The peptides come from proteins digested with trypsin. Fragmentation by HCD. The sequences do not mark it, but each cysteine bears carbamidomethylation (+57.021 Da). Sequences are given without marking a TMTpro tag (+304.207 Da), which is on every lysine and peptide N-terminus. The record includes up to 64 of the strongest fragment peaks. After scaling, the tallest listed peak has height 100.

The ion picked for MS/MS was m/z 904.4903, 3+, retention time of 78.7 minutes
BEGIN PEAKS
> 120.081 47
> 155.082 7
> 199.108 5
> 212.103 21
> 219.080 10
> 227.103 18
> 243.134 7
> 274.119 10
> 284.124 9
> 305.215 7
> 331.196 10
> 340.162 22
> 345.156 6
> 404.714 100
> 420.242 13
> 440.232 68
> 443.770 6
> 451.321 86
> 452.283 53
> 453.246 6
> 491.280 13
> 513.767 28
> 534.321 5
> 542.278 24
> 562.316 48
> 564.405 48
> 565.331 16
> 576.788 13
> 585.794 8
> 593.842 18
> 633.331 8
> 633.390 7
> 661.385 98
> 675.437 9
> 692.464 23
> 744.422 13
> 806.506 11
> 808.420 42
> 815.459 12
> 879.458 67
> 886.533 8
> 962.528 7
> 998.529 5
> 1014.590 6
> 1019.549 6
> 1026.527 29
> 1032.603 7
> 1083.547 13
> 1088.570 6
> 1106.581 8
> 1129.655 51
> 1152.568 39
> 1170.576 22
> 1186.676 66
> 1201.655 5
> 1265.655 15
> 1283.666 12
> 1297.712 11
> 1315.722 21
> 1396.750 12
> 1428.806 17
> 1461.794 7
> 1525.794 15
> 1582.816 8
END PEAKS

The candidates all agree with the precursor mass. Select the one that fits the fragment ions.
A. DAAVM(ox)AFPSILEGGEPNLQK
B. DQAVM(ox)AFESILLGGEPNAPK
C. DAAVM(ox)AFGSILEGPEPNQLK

Option C, DAAVM(ox)AFGSILEGPEPNQLK.

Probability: 0.99
Fragment annotation:
m/z 120.081: imm. F
m/z 155.082: int(GP)
m/z 199.108: int(PE-CO)
m/z 212.103: int(PN)
m/z 219.080: int(M(ox)A)
m/z 227.103: int(PE)
m/z 243.134: int(LE)
m/z 284.124: int(EGP)
m/z 305.215: cleaved tag
m/z 340.162: int(PNQ)
m/z 420.242: b1+
m/z 443.770: y5-NH3++
m/z 451.321: y1+
m/z 452.283: y5++
m/z 453.246: int(PNQL)
m/z 491.280: b2+
m/z 534.321: a3+
m/z 562.316: b3+
m/z 564.405: y2+
m/z 565.331: y7++
m/z 593.842: y8++
m/z 633.390: a4+
m/z 661.385: b4+
m/z 675.437: y3-NH3+
m/z 692.464: y3+
m/z 744.422: b5-CH4SO+
m/z 806.506: y4+
m/z 808.420: b5+
m/z 815.459: b6-CH4SO+
m/z 879.458: b6+
m/z 886.533: y5-NH3+
m/z 962.528: b7-CH4SO+
m/z 998.529: a7+
m/z 1014.590: y6-H2O+
m/z 1019.549: b8-CH4SO+
m/z 1026.527: b7+
m/z 1032.603: y6+
m/z 1083.547: b8+
m/z 1106.581: b9-CH4SO+
m/z 1129.655: y7+
m/z 1152.568: b9-H2O+
m/z 1170.576: b9+
m/z 1186.676: y8+
m/z 1265.655: b10-H2O+
m/z 1283.666: b10+
m/z 1297.712: y9-H2O+
m/z 1315.722: y9+
m/z 1396.750: b11+
m/z 1428.806: y10+
m/z 1461.794: b12-CH4SO+
m/z 1525.794: b12+
m/z 1582.816: b13+